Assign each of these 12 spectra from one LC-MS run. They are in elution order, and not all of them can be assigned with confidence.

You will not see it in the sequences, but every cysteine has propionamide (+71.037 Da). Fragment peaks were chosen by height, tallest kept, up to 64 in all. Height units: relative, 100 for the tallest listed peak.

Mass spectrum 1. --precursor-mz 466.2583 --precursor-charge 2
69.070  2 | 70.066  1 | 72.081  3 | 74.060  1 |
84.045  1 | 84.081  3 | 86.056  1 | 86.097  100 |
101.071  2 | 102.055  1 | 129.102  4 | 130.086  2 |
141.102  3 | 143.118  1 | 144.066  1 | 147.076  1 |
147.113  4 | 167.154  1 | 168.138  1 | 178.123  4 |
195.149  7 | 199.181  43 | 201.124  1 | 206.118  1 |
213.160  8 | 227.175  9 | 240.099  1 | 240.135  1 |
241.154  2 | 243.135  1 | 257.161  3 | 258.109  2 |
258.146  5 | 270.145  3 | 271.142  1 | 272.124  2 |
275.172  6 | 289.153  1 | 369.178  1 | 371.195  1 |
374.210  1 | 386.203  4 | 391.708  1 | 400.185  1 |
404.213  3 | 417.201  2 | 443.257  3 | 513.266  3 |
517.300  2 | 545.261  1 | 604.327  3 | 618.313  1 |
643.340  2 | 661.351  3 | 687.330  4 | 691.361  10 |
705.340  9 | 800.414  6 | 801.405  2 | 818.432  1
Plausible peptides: {"(+27.99)-VISSIEQK": 0.85, "(+27.99)-VLSSIEQK": 0.05}
The sequence fits with Ile and with Leu.
Observed mass: 930.502 Da
Residues the ladder does not order: V1-I2
Peak annotations (first sequence):
| m/z | ion |
|---|---|
| 72.081 | immonium V |
| 84.045 | immonium E-H2O |
| 84.081 | immonium K-NH3 |
| 86.097 | immonium L/I |
| 101.071 | immonium Q |
| 102.055 | immonium E |
| 129.102 | y1-H2O |
| 130.086 | y1-NH3 |
| 147.113 | y1 |
| 201.124 | int IS |
| 213.160 | a2 |
| 240.099 | int EQ-H2O |
| 241.154 | b2 |
| 243.135 | int IE |
| 257.161 | y2-H2O |
| 258.109 | int EQ |
| 258.146 | y2-NH3 |
| 275.172 | y2 |
| 371.195 | int IEQ |
| 386.203 | y3-H2O |
| 404.213 | y3 |
| 517.300 | y4 |
| 604.327 | y5 |
| 691.361 | y6 |

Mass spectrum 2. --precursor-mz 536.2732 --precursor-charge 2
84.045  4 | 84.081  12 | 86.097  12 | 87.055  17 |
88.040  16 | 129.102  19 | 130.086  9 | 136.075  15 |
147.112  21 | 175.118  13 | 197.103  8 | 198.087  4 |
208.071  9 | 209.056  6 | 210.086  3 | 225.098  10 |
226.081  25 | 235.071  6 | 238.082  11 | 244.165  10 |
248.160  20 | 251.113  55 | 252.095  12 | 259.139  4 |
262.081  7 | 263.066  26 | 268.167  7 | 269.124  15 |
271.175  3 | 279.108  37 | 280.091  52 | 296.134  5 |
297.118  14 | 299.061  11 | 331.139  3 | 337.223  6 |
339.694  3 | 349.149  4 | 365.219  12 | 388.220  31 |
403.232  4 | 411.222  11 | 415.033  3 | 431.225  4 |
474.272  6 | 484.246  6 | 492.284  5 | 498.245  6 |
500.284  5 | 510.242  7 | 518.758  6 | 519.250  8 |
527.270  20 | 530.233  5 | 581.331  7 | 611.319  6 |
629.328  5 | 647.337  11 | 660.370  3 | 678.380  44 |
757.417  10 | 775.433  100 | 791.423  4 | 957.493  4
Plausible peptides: {"N(-17.03)QAPPGLYTK": 0.60, "NQ(-17.03)APPGLYTK": 0.15, "something unlisted": 0.25}
Localization is not certain.
Observed mass: 1070.532 Da
Peak annotations (first sequence):
| m/z | ion |
|---|---|
| 84.045 | immonium Q-NH3 |
| 84.081 | immonium K-NH3 |
| 86.097 | immonium L/I |
| 129.102 | y1-H2O |
| 130.086 | y1-NH3 |
| 136.075 | immonium Y |
| 147.112 | y1 |
| 198.087 | a2 |
| 208.071 | b2-H2O |
| 209.056 | b2-NH3 |
| 226.081 | b2 |
| 248.160 | y2 |
| 268.167 | int PGL |
| 269.124 | a3 |
| 279.108 | b3-H2O |
| 280.091 | b3-NH3 |
| 297.118 | b3 |
| 339.694 | y6 2+ |
| 365.219 | int PPGL |
| 388.220 | y7 2+ |
| 411.222 | y3 |
| 431.225 | int PGLY |
| 527.270 | p-H2O 2+ |
| 530.233 | b6-H2O |
| 581.331 | y5 |
| 629.328 | int PPGLYT |
| 660.370 | y6-H2O |
| 678.380 | y6 |
| 757.417 | y7-H2O |
| 775.433 | y7 |
| 957.493 | y9-NH3 |

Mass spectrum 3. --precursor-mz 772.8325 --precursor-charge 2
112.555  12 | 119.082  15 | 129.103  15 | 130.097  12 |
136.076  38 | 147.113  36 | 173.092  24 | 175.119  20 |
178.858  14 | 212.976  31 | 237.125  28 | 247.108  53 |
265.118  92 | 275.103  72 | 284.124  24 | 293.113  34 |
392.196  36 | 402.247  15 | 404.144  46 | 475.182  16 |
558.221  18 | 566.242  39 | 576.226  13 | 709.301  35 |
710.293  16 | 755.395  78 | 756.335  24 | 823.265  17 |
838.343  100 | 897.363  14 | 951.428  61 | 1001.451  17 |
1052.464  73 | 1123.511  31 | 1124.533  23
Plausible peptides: {"EYEATLEE(+14.02)CCAK": 0.90}
Observed mass: 1543.650 Da
Residues the ladder does not order: E1-Y2, C10-A11
Peak annotations:
| m/z | ion |
|---|---|
| 129.103 | y1-H2O |
| 136.076 | immonium Y |
| 147.113 | y1 |
| 173.092 | int AT |
| 265.118 | a2 |
| 275.103 | b2-H2O |
| 293.113 | b2 |
| 392.196 | y3 |
| 404.144 | b3-H2O |
| 475.182 | b4-H2O |
| 566.242 | y4 |
| 576.226 | b5-H2O |
| 709.301 | y5 |
| 838.343 | y6 |
| 951.428 | y7 |
| 1052.464 | y8 |
| 1123.511 | y9 |

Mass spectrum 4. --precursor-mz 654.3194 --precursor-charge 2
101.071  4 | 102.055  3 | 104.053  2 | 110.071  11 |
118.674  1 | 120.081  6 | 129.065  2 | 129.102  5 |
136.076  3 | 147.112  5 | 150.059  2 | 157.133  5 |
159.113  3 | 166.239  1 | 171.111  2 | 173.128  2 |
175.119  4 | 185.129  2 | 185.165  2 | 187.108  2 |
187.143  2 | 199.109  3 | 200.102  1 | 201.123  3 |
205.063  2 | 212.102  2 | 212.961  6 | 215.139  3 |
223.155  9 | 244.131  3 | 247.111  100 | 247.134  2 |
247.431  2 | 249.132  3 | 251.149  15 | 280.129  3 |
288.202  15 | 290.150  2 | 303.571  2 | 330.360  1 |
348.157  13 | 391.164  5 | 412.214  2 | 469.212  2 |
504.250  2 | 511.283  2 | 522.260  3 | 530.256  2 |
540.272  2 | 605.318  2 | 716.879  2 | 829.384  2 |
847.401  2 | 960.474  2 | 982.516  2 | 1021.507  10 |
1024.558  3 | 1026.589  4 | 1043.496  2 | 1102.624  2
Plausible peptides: {"SVGM(+15.99)IAGGTGITPM": 0.99}
Observed mass: 1306.624 Da
Residues the ladder does not order: S1-V2, A6-G10
Peak annotations:
| m/z | ion |
|---|---|
| 101.071 | int AG-CO |
| 104.053 | immonium M |
| 129.065 | int AG |
| 150.059 | y1 |
| 157.133 | int IA-CO |
| 159.113 | a2 |
| 171.111 | int GI |
| 185.129 | int IA |
| 187.108 | b2 |
| 187.143 | int IT-CO |
| 199.109 | int TP |
| 205.063 | int GM(+15.99) |
| 215.139 | int IT |
| 244.131 | b3 |
| 247.111 | y2 |
| 348.157 | y3 |
| 391.164 | b4 |
| 504.250 | b5 |
| 829.384 | b10-H2O |
| 847.401 | b10 |
| 960.474 | b11 |

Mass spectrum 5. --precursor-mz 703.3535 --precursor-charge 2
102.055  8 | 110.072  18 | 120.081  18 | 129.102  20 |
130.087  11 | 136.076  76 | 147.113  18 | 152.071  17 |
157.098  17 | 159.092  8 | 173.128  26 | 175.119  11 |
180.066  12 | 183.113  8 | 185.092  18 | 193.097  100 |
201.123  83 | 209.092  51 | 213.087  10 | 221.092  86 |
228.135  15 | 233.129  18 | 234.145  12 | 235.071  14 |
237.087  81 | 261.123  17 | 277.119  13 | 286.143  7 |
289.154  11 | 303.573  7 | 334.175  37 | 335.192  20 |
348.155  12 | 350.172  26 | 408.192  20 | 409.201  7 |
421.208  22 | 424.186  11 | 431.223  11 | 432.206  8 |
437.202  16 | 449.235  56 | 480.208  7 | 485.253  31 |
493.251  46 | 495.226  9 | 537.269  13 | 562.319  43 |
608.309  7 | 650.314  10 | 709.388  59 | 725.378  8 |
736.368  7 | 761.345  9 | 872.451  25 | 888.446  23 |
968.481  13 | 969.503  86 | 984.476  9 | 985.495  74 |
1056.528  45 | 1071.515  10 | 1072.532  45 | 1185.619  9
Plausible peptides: {"GYISP(+15.99)YFINTSK": 0.70, "something unlisted": 0.30}
Observed mass: 1404.692 Da
Peak annotations:
| m/z | ion |
|---|---|
| 120.081 | immonium F |
| 129.102 | y1-H2O |
| 130.087 | y1-NH3 |
| 136.076 | immonium Y |
| 147.113 | y1 |
| 173.128 | int IS-CO |
| 183.113 | int IS-H2O |
| 193.097 | a2 |
| 201.123 | int IS |
| 221.092 | b2 |
| 228.135 | int IN |
| 234.145 | y2 |
| 277.119 | int P(+15.99)Y |
| 334.175 | b3 |
| 335.192 | y3 |
| 421.208 | b4 |
| 424.186 | int P(+15.99)YF |
| 431.223 | y4-H2O |
| 432.206 | y4-NH3 |
| 449.235 | y4 |
| 493.251 | y8 2+ |
| 537.269 | int P(+15.99)YFI |
| 562.319 | y5 |
| 709.388 | y6 |
| 872.451 | y7 |
| 968.481 | y8-NH3 |
| 985.495 | y8 |
| 1071.515 | b9 |
| 1072.532 | y9 |
| 1185.619 | y10 |

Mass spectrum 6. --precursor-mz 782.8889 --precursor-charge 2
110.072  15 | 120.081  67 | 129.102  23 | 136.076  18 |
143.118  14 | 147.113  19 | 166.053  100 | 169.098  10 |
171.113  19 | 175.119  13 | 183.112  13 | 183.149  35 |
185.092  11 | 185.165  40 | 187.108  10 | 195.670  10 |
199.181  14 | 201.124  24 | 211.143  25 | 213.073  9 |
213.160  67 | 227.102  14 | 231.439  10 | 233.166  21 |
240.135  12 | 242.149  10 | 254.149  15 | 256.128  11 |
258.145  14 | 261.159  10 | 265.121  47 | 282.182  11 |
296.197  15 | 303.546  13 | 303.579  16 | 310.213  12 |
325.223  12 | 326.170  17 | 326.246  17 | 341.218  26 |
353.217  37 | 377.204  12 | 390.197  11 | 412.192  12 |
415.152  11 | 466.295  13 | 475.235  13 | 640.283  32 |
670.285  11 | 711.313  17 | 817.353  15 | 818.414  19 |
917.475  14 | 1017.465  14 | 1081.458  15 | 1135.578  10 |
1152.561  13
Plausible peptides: {"VIISAPSADAPMFVM(+15.99)": 0.99}
Observed mass: 1563.763 Da
Residues the ladder does not order: V1-I2, S4-A5, P6-D9, P11-M12
Peak annotations:
| m/z | ion |
|---|---|
| 120.081 | immonium F |
| 166.053 | y1 |
| 185.165 | a2 |
| 201.124 | y2-CH4SO |
| 213.160 | b2 |
| 256.128 | int SAP |
| 265.121 | y2 |
| 326.246 | b3 |
| 412.192 | y3 |
| 466.295 | b5-H2O |
| 475.235 | int PMFV |
| 640.283 | y5 |
| 711.313 | y6 |
| 1017.465 | y10-CH4SO |
| 1081.458 | y10 |
| 1135.578 | b12-H2O |

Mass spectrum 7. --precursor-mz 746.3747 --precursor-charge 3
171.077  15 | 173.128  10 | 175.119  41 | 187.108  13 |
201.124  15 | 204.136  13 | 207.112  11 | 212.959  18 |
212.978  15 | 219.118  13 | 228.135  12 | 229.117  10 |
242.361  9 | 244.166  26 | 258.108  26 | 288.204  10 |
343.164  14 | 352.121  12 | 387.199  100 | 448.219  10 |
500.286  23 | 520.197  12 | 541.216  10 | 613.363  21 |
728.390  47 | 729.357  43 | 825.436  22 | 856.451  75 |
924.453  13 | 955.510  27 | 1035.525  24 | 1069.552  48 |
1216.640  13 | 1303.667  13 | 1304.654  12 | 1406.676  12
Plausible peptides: {"ELATCRSTSFNVQDLLPDR as its M+1 isotope": 0.99}
Observed mass: 2236.102 Da (M+1 peak)
Residues the ladder does not order: E1-T8, P17-D18
Peak annotations:
| m/z | ion |
|---|---|
| 175.119 | y1 |
| 201.124 | int DL-CO |
| 228.135 | int VQ |
| 229.117 | int DL |
| 343.164 | int VQD |
| 387.199 | y3 |
| 448.219 | int SFNV |
| 500.286 | y4 |
| 613.363 | y5 |
| 728.390 | y6 |
| 856.451 | y7 |
| 955.510 | y8 |
| 1069.552 | y9 |
| 1216.640 | y10 |
| 1303.667 | y11 |

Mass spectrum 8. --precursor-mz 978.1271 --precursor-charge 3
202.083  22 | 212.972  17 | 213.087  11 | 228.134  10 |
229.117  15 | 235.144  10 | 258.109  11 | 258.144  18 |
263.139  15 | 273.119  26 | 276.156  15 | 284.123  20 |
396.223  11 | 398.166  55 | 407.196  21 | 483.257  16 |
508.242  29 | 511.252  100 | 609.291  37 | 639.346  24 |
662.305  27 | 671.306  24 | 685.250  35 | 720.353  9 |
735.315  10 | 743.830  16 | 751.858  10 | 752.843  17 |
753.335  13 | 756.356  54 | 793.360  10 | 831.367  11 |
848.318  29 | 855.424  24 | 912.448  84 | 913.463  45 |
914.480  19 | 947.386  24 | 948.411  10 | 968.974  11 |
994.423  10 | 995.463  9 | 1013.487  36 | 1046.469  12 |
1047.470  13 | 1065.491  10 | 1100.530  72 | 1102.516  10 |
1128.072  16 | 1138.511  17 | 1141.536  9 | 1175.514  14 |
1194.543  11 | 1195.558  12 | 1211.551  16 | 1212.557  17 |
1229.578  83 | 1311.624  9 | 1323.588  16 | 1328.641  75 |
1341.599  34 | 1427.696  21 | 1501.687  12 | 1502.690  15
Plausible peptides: {"DPANIKW(+15.99)GDAGAEYVVESTGVFTTMEK as its M+1 isotope": 0.35, "something unlisted": 0.65}
Observed mass: 2931.359 Da (M+1 peak)
Peak annotations:
| m/z | ion |
|---|---|
| 213.087 | b2 |
| 228.134 | int NI |
| 229.117 | int VE |
| 235.144 | int YV-CO |
| 258.109 | int GAE |
| 258.144 | y2-H2O |
| 263.139 | int YV |
| 276.156 | y2 |
| 284.123 | b3 |
| 396.223 | int PANI |
| 398.166 | b4 |
| 407.196 | y3 |
| 483.257 | a5 |
| 508.242 | y4 |
| 511.252 | b5 |
| 609.291 | y5 |
| 639.346 | b6 |
| 662.305 | b13-H2O 2+ |
| 671.306 | b13 2+ |
| 743.830 | b14-H2O 2+ |
| 752.843 | b14 2+ |
| 756.356 | y6 |
| 793.360 | b15-H2O 2+ |
| 855.424 | y7 |
| 912.448 | y8 |
| 995.463 | b9-H2O |
| 1100.530 | y10 |
| 1138.511 | y21-NH3 2+ |
| 1141.536 | b11 |
| 1194.543 | b12-H2O |
| 1211.551 | y11-H2O |
| 1212.557 | b12 |
| 1229.578 | y11 |
| 1311.624 | y12-NH3 |
| 1323.588 | b13-H2O |
| 1328.641 | y12 |
| 1341.599 | b13 |
| 1427.696 | y13 |

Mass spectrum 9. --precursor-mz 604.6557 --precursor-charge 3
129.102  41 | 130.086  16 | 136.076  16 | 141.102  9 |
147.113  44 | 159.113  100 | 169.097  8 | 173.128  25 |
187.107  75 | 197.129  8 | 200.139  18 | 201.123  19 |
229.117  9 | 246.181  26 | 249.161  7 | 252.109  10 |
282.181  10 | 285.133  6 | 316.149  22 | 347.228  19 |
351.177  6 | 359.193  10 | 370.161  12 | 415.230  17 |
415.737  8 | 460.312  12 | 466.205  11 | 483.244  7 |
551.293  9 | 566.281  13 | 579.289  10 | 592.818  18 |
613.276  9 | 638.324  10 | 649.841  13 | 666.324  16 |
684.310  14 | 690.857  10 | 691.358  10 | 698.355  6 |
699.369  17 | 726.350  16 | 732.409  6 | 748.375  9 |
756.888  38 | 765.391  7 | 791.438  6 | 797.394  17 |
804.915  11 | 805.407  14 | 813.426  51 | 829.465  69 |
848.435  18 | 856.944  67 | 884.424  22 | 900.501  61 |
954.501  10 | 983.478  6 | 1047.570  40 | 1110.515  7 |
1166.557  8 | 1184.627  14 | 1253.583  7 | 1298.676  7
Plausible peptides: {"VSLDVNHFAPE(+14.02)ELTVK": 0.45, "VSLDVNHFAPEE(+14.02)LTVK": 0.45}
Localization is not certain.
Observed mass: 1810.945 Da
Peak annotations (first sequence):
| m/z | ion |
|---|---|
| 129.102 | y1-H2O |
| 130.086 | y1-NH3 |
| 147.113 | y1 |
| 159.113 | a2 |
| 169.097 | b2-H2O |
| 173.128 | int SL-CO |
| 187.107 | b2 |
| 201.123 | int SL |
| 229.117 | int LD |
| 246.181 | y2 |
| 252.109 | int NH |
| 282.181 | b3-H2O |
| 285.133 | int HF |
| 316.149 | int SLD |
| 347.228 | y3 |
| 351.177 | int VNH |
| 370.161 | int PE(+14.02)E |
| 460.312 | y4 |
| 466.205 | int DVNH |
| 483.244 | b9-H2O 2+ |
| 592.818 | y10 2+ |
| 649.841 | y11 2+ |
| 690.857 | y12-NH3 2+ |
| 691.358 | y12-NH3 2+ isotope |
| 699.369 | y12 2+ |
| 732.409 | y6 |
| 756.888 | y13 2+ |
| 765.391 | b7 |
| 804.915 | y14-NH3 2+ |
| 813.426 | y14 2+ |
| 829.465 | y7 |
| 848.435 | y15-NH3 2+ |
| 856.944 | y15 2+ |
| 900.501 | y8 |
| 1047.570 | y9 |
| 1184.627 | y10 |
| 1298.676 | y11 |

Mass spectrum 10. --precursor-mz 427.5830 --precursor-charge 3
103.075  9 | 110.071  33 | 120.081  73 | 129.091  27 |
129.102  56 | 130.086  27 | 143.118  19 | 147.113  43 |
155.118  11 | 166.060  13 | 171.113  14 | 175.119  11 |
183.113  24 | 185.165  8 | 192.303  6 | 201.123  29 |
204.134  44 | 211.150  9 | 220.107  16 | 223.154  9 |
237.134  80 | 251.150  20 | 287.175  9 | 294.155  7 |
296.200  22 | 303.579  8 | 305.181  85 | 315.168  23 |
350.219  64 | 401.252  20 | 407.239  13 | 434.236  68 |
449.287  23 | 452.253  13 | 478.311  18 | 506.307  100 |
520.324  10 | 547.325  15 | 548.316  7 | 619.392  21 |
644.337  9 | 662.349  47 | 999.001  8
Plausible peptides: no peptide assigned
Observed mass: 1279.727 Da

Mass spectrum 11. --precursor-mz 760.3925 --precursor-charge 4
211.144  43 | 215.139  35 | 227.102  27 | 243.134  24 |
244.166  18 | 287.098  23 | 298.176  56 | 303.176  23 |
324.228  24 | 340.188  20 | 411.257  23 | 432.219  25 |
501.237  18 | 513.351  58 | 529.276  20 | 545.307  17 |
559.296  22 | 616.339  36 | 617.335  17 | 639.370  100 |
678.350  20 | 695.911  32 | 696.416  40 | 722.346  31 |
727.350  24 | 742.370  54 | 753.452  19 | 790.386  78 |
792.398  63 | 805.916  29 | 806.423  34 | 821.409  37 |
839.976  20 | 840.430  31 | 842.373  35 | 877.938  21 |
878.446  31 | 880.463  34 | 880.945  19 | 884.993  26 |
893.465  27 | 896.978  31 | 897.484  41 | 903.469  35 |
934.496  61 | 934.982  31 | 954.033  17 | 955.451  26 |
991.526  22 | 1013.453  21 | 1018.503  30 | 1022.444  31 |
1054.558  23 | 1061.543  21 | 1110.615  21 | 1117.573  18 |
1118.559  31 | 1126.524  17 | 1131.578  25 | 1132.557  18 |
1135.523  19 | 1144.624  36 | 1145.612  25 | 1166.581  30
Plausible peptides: {"ELLTEFGYKGEETPIIVGSALCALEQR as its M+1 isotope": 0.90}
Observed mass: 3037.541 Da (M+1 peak)
Residues the ladder does not order: E1-L2, L3-V17, S19-A20, L21-C22, Q26-R27
Peak annotations:
| m/z | ion |
|---|---|
| 215.139 | a2 |
| 243.134 | b2 |
| 303.176 | y2 |
| 432.219 | y3 |
| 545.307 | y4 |
| 616.339 | y5 |
| 903.469 | y7 |
| 1061.543 | y9 |
| 1118.559 | y10 |

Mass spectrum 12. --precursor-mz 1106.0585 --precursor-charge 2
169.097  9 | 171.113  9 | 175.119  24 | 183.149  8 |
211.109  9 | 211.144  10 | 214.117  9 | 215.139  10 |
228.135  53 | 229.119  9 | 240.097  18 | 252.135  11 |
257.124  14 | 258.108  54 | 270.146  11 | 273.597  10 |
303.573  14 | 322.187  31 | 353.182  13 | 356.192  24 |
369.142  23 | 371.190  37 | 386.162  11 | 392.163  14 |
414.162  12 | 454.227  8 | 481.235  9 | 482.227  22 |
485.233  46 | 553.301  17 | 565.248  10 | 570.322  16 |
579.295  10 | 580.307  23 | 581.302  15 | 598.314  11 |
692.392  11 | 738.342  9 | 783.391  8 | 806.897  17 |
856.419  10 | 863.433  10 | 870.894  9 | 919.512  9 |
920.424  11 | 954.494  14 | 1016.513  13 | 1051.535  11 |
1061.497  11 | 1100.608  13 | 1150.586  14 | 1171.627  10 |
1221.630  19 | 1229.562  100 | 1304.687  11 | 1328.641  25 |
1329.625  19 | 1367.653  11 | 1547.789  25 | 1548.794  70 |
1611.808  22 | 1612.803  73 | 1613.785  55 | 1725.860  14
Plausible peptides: {"VQQELPFM(+15.99)ATEN(+0.98)IIMAMVK as its M+1 isotope": 0.80, "VQQELPFM(+15.99)ATENIIMAMVK as its M+2 isotope": 0.05, "something unlisted": 0.15}
Either deamidation, or the instrument picked a heavier isotope.
Observed mass: 2210.102 Da (M+1 peak)
Peak annotations (first sequence):
| m/z | ion |
|---|---|
| 211.109 | b2-NH3 |
| 228.135 | b2 |
| 353.182 | int QEL-H2O |
| 356.192 | b3 |
| 371.190 | int QEL |
| 392.163 | int PFM(+15.99) |
| 485.233 | b4 |
| 570.322 | a5 |
| 579.295 | y5 |
| 580.307 | b5-H2O |
| 581.302 | b5-NH3 |
| 598.314 | b5 |
| 692.392 | y6 |
| 806.897 | y14 2+ |
| 863.433 | y15 2+ |
| 1150.586 | y10 |
| 1221.630 | y11 |
| 1612.803 | y14 |
| 1613.785 | b14-H2O |
| 1725.860 | y15 |

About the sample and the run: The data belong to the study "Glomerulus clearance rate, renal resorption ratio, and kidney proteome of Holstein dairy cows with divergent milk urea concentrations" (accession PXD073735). Source organism: Bos taurus. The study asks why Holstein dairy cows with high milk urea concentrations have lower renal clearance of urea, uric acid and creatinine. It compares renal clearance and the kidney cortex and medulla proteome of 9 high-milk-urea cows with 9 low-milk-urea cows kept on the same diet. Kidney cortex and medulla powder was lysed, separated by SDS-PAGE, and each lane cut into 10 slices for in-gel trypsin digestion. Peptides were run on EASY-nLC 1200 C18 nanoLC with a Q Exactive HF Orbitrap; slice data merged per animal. Sample conditions: strain: German Holstein; material: kidney cortex and medulla; medium: total mixed ration, 15% crude protein. Protease used: trypsin. Which instrument? Q Exactive HF.